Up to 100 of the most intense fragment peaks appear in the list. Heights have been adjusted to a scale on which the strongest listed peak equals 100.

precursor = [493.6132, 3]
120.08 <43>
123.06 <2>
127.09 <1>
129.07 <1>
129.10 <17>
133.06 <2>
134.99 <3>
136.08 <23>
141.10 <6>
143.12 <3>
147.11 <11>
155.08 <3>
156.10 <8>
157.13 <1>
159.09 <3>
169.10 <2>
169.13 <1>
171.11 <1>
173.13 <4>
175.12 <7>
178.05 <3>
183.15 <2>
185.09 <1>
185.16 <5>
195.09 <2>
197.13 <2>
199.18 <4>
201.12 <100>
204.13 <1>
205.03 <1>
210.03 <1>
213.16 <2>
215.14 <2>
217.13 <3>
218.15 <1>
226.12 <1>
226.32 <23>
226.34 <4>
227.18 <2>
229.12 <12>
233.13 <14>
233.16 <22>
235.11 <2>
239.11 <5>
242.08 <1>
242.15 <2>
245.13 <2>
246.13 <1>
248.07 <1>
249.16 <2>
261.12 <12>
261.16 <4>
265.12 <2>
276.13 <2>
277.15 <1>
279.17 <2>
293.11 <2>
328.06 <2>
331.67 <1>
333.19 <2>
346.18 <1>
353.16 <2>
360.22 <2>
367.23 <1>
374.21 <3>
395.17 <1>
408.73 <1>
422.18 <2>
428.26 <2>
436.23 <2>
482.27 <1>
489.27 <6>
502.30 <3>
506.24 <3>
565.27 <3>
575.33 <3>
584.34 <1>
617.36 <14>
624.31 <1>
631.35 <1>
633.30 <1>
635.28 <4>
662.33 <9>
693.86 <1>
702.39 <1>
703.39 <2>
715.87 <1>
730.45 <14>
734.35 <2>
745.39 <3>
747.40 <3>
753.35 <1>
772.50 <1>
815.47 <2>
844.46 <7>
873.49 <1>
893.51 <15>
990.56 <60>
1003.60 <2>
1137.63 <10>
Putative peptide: DILFPYIKENVK, near certain, 99%
Modifications: none
Precursor error: -0.2 ppm
Intensity explained: 69%
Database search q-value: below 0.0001
Source protein: Enolase-phosphatase E1 (Enoph1, Q5PPH0)
Location: 29-40
Order not shown by the fragments: D1-I2, N10-V11
Fragment assignments: immonium F (120.08), y1-H2O (129.10), immonium Y (136.08), y1 (147.11), internal IL-CO (199.18), a2 (201.12), internal FP-CO (217.13), internal IL (227.18), b2 (229.12), internal PY-CO (233.13), internal LF-CO (233.16), internal FP (245.13), internal YI-CO (249.16), internal PY (261.12), internal LF (261.16), internal YI (277.15), y3 (360.22), internal PYI (374.21), b4 (489.27), internal PYIK (502.30), y5 (617.36), internal PYIKE (631.35), y6 (730.45), internal PYIKEN (745.39), b7-H2O (844.46), y7 (893.51), b8 (990.56), y9 (1137.63)

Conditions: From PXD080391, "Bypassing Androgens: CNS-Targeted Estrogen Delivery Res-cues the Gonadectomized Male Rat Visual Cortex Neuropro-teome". Organism of origin: Rattus norvegicus. Visual cortex homogenized in 8 M urea, reduced, alkylated, trypsin digested, C18 cleanup; nanoLC on PepMap Neo C18 with Orbitrap Exploris 480, positive mode, DDA (90 min gradient) and DIA (60 min, variable 8 m/z windows). Recorded for this sample: strain: Brown Norway; material: visual cortex. Proteins were proteolysed with trypsin. The data come from Orbitrap Exploris 480.